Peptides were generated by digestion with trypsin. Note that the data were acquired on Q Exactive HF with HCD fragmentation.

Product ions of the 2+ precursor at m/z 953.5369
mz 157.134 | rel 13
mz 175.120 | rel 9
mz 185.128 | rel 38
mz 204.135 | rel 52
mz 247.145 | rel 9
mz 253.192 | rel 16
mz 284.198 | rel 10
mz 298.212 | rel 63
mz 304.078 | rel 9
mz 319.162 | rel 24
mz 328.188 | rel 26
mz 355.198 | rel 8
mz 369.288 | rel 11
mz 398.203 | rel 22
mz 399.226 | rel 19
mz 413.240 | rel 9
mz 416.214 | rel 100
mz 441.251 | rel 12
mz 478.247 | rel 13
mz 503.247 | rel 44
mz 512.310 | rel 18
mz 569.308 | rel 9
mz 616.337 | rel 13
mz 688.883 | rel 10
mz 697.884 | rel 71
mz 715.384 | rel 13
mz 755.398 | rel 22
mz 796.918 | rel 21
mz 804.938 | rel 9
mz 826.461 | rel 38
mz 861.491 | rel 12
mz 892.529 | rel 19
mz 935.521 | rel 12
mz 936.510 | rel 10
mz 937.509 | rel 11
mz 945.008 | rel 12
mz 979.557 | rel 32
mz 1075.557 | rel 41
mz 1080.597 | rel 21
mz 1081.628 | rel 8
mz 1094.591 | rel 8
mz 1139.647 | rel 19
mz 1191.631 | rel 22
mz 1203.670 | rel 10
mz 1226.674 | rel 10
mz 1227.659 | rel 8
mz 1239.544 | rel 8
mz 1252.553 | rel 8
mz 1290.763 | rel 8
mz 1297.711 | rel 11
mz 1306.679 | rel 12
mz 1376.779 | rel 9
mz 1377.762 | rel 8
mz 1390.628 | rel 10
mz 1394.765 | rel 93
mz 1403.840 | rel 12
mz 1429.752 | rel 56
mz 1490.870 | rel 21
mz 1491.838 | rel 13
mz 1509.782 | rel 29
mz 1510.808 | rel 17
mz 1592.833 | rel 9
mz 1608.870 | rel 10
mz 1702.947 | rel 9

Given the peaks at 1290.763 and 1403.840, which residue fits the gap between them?
The gap comes to 113.077. The residue that fits is leucine or isoleucine (L/I), residue mass 113.084.

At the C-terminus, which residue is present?
K (lysine).

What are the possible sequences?
- LAIVDPASGKQPLLSPN[+0.9840]GK: high, 99%

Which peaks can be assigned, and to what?
- a2, 157.134
- b2, 185.128
- y2, 204.135
- int. AIV, 284.198
- b3, 298.212
- y3, 319.162
- int. IVD, 328.188
- y4-H2O, 398.203
- int. AIVD, 399.226
- y4, 416.214
- y5, 503.247
- b5, 512.310
- int. PASGKQ, 569.308
- y6, 616.337
- y14-H2O 2+, 688.883
- y14 2+, 697.884
- y15 2+, 755.398
- y16 2+, 804.938
- y8, 826.461
- y17 2+, 861.491
- b10-NH3, 935.521
- y9-H2O, 936.510
- y9-NH3, 937.509
- precursor-NH3 2+, 945.008
- b11, 1080.597
- y11, 1139.647
- y12, 1226.674
- b13, 1290.763
- y13, 1297.711
- y14-H2O, 1376.779
- y14-NH3, 1377.762
- y14, 1394.765
- b14, 1403.840
- b15, 1490.870
- y15, 1509.782
- y16, 1608.870
- b17, 1702.947

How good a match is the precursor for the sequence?
The m/z should be 953.5358 in theory, so the error is +1.1 ppm.

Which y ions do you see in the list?
y2, y3, y4, y5, y6, y8, y11, y12, y13, y14, y15, y16 and y17.

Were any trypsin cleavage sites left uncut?
After K10; 1 in total.